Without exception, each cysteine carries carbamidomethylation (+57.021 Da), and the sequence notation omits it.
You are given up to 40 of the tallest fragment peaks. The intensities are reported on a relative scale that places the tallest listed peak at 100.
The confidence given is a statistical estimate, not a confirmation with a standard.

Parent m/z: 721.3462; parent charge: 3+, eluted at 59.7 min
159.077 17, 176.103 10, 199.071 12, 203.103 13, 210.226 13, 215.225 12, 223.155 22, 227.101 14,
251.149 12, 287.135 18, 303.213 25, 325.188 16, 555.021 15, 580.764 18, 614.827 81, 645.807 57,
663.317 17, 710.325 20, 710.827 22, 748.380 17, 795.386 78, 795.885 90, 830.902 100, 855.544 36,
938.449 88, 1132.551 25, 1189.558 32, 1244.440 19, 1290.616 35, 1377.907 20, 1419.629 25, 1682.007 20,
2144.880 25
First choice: SAQSQAGLETGPESALCGDRK (confident)
Monoisotopic mass: 2161.0070 Da
Error: +4.5 ppm
Intensity explained: 65%
Bond coverage: 10 of 20
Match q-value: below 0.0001
Protein match: Consortin (Cnst, Q8CBC4)
Organism: Mus musculus
Residues whose order the peaks leave open: S1-A2, S4-Q5, G7-L8, P12-A15, L16-D19, R20-K21
Marked peaks:
159.077 17 <b2+>, 176.103 10 <unassigned>, 199.071 12 <unassigned>, 203.103 13 <unassigned>, 210.226 13 <unassigned>, 215.225 12 <unassigned>, 223.155 22 <unassigned>, 227.101 14 <int PE>,
251.149 12 <unassigned>, 287.135 18 <b3+>, 303.213 25 <y2+>, 325.188 16 <unassigned>, 555.021 15 <unassigned>, 580.764 18 <unassigned>, 614.827 81 <unassigned>, 645.807 57 <y12++>,
663.317 17 <unassigned>, 710.325 20 <y13++>, 710.827 22 <y13++ M+1>, 748.380 17 <y6+>, 795.386 78 <y15++>, 795.885 90 <y15++ M+1>, 830.902 100 <y16++>, 855.544 36 <unassigned>,
938.449 88 <y18++>, 1132.551 25 <y10+>, 1189.558 32 <y11+>, 1244.440 19 <unassigned>, 1290.616 35 <y12+>, 1377.907 20 <unassigned>, 1419.629 25 <y13+>, 1682.007 20 <unassigned>,
2144.880 25 <unassigned>

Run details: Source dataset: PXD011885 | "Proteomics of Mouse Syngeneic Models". Sample: Mus musculus. Experimental condition: strain: A20; tumor type: B cell lymphoma; extract: membrane-enriched fraction. The digestion used trypsin. Spectra from Q Exactive, fragmentation method HCD.